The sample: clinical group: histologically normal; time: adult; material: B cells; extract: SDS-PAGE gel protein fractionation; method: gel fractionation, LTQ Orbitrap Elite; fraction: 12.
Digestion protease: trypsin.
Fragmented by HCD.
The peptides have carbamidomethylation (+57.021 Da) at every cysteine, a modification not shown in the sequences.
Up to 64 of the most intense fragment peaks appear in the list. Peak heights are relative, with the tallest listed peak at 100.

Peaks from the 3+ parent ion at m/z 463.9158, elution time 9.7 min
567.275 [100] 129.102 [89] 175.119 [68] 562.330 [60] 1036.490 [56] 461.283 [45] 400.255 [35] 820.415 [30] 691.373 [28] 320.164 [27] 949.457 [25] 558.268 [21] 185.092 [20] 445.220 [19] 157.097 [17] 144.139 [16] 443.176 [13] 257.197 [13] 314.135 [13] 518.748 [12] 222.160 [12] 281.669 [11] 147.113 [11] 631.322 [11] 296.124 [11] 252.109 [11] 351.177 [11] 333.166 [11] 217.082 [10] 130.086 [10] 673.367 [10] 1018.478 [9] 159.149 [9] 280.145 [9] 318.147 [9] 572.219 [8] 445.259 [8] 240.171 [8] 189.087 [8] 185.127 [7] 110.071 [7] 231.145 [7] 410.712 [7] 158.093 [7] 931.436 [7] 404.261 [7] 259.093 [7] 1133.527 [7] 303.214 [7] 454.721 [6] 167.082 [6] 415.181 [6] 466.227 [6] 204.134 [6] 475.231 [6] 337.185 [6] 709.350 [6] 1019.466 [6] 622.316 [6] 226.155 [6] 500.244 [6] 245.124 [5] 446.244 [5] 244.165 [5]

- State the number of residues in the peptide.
  12 residues long.

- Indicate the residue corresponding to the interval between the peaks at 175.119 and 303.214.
  A gap of 128.095 fits lysine (K), residue mass 128.095.

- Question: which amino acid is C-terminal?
  Arginine (R)

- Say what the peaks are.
  129.102: b2^2; 157.097: internal PS-CO; 158.093: y1-NH3; 167.082: internal PS-H2O; 175.119: y1; 185.092: internal PS; 189.087: internal SE-CO; 217.082: internal SE; 226.155: internal KP; 231.145: y4^2; 240.171: b2-NH3; 257.197: b2; 259.093: internal EE; 281.669: y5^2; 296.124: internal PSE-H2O; 303.214: y2; 314.135: internal PSE; 337.185: y6-H2O^2; 404.261: y3; 410.712: y7^2; 443.176: internal PSEE; 461.283: y4; 466.227: y8-H2O^2; 475.231: y8^2; 518.748: y9^2; 558.268: y10-H2O^2; 562.330: y5; 567.275: y10^2; 572.219: internal PSEEE; 622.316: y11-H2O^2; 631.322: y11^2; 673.367: y6-H2O; 691.373: y6; 820.415: y7; 949.457: y8; 1018.478: y9-H2O; 1019.466: y9-NH3; 1036.490: y9

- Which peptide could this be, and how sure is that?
  KKPSEEETGTKR
P(correct): 99%

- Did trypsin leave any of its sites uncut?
  Yes; the enzyme missed 2, after K1 and K11.

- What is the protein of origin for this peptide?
  Pyrin and HIN domain-containing protein 1 (PYHIN1, Q6K0P9), residues 140 to 151.